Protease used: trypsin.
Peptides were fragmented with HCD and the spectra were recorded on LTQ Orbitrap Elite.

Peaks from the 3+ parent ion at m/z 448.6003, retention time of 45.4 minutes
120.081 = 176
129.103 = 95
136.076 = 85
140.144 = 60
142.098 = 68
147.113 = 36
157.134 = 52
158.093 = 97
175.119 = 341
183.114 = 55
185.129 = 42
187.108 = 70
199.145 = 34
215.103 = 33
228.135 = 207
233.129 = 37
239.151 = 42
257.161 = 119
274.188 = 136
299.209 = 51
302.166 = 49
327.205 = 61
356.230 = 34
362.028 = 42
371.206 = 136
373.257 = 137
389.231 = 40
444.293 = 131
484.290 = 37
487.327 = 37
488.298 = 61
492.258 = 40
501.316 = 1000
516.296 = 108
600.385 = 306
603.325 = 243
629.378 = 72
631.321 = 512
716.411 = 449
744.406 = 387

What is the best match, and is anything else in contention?
* DVRPYIVGAVVR | near certain, 99%

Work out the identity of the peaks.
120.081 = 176 unassigned
129.103 = 95 unassigned
136.076 = 85 immonium Y
140.144 = 60 unassigned
142.098 = 68 unassigned
147.113 = 36 unassigned
157.134 = 52 unassigned
158.093 = 97 y(1)-NH3+
175.119 = 341 y(1)+
183.114 = 55 unassigned
185.129 = 42 unassigned
187.108 = 70 a(2)+
199.145 = 34 int VV
215.103 = 33 b(2)+
228.135 = 207 int VGA
233.129 = 37 unassigned
239.151 = 42 unassigned
257.161 = 119 y(2)-NH3+
274.188 = 136 y(2)+
299.209 = 51 unassigned
302.166 = 49 unassigned
327.205 = 61 int VGAV
356.230 = 34 y(3)-NH3+
362.028 = 42 unassigned
371.206 = 136 b(3)+
373.257 = 137 y(3)+
389.231 = 40 unassigned
444.293 = 131 y(4)+
484.290 = 37 y(5)-NH3+
487.327 = 37 unassigned
488.298 = 61 unassigned
492.258 = 40 unassigned
501.316 = 1000 y(5)+
516.296 = 108 int VRPY
600.385 = 306 y(6)+
603.325 = 243 a(5)+
629.378 = 72 unassigned
631.321 = 512 b(5)+
716.411 = 449 a(6)+
744.406 = 387 b(6)+